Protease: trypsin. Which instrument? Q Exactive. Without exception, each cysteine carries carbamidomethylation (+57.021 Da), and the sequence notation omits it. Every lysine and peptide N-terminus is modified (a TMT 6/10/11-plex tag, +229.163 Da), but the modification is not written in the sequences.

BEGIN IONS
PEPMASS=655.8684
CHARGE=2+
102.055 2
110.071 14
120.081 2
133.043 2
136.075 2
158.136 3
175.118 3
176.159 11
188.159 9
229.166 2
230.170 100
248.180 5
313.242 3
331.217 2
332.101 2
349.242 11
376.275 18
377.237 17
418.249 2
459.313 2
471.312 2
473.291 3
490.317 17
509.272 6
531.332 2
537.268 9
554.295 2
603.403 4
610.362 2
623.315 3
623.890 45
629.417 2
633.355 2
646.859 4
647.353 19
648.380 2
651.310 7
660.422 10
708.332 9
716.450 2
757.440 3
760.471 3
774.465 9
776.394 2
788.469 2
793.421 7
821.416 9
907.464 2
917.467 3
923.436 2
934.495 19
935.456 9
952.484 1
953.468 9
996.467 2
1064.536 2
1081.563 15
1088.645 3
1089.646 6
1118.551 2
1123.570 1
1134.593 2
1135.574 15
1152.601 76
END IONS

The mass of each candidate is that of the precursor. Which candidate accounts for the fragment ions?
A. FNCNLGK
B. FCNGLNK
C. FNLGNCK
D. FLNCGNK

Answer: B, FCNGLNK. The b and y ions that match come to 6 for A, 12 for B, 4 for C and 6 for D.

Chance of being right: 0.99
Matched peaks: 120.081 [immonium F], 133.043 [immonium C(cam)], 230.170 [whole tag], 332.101 [internal-CNG], 349.242 [a1], 376.275 [y1], 377.237 [b1], 473.291 [y2-NH3], 490.317 [y2], 509.272 [a2], 537.268 [b2], 603.403 [y3], 623.315 [a3], 646.859 [parent-H2O++], 647.353 [parent-NH3++], 651.310 [b3], 660.422 [y4], 708.332 [b4], 757.440 [y5-NH3], 774.465 [y5], 793.421 [a5], 821.416 [b5], 907.464 [a6], 934.495 [y6], 935.456 [b6]